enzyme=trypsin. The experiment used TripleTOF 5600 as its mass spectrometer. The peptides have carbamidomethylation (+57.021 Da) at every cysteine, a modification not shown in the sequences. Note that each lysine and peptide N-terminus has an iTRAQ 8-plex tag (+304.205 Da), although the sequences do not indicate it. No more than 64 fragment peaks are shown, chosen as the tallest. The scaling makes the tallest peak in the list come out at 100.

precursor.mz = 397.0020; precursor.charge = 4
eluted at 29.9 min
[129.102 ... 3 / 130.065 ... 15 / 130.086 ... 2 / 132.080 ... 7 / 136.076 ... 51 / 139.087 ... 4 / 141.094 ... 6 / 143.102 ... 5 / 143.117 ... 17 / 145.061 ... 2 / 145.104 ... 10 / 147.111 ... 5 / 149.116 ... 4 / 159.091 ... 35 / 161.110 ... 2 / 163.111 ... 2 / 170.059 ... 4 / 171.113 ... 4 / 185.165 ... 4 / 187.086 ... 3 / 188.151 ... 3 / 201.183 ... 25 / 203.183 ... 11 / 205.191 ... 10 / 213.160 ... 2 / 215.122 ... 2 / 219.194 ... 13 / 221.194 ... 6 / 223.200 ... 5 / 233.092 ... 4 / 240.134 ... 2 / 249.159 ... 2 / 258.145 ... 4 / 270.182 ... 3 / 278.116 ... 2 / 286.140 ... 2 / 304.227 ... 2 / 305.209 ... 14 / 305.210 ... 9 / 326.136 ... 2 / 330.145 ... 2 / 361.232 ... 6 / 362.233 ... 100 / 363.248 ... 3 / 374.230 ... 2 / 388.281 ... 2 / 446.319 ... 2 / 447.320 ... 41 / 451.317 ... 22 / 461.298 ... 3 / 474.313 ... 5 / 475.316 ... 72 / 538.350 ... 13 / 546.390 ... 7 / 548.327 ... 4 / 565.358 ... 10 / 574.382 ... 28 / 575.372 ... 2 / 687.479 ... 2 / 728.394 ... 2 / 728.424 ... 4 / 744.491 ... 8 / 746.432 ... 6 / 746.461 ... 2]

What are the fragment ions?
451.317: y1 +K | 565.358: y2 +N | 728.424: y3 +Y | 362.233: b1 +G | 475.316: b2 +L | 574.382: b3 +V | 744.491: b5 +LG | 548.327: y2-NH3 | 447.320: a2 | 546.390: a3 | 143.117: int. LG-CO | 171.113: int. LG | 185.165: int. LV-CO | 213.160: int. LV | 270.182: int. VLG | 136.076: immonium Y | 305.210: whole tag

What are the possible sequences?
GLVLGIYNK
Confidence in the match: very strong, 99%

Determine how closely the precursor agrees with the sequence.
From the calculated m/z, 397.0038, an error of -4.5 ppm follows.

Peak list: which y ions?
y1, y2 and y3.